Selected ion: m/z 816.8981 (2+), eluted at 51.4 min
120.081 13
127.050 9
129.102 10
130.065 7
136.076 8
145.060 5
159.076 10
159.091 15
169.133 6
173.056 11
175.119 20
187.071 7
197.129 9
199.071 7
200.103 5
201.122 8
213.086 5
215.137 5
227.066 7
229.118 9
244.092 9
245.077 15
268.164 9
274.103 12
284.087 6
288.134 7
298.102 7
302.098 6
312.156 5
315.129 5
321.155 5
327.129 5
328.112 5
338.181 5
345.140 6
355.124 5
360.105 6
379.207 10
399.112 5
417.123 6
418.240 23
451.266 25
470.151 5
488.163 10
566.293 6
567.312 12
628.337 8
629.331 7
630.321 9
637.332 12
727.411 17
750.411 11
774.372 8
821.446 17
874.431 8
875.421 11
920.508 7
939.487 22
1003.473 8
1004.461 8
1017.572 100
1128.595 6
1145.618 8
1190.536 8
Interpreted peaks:
ion	m/z
y1 +R	175.12
y2 +Y	338.18
y3 +I	451.27
y4 +D	566.29
y5 +A	637.33
y6 +L	750.41
y7 +A	821.45
y8 +V	920.51
y9 +P	1017.57
y10 +Q	1145.62
b2 +GD	173.06
b3 +E	302.10
b4 +D	417.12
b5 +A	488.16
y2-17	321.16
y10-17	1128.60
b3-18	284.09
b4-18	399.11
b5-18	470.15
a2	145.06
a3	274.10
int(DA-28)	159.08
int(PV-28)	169.13
int(DA)	187.07
int(PV)	197.13
int(AQ)	200.10
int(DI-28)	201.12
int(DE-18)	227.07
int(DI)	229.12
int(DE)	245.08
int(PVA)	268.16
int(DAQ)	315.13
int(DED)	360.11
int(PVALAD)	567.31
imm Y	136.08
Matches:
  GDEDAQPVALADIYR: 99%
Bond coverage: 13 of 14 | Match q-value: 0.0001 | Protein match: SnoaL-like domain-containing protein (NFIA_106720, A1CX32) | Position in protein: 125-139 | Cleavage: one end was not made by the enzyme | Stretches of unproven order: G1-D2

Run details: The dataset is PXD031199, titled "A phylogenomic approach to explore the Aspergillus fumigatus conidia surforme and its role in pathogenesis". Sample details: material: conidial surface peptides (trypsin shaving); medium: potato dextrose agar. Digestion protease: trypsin. The data come from Q Exactive HF.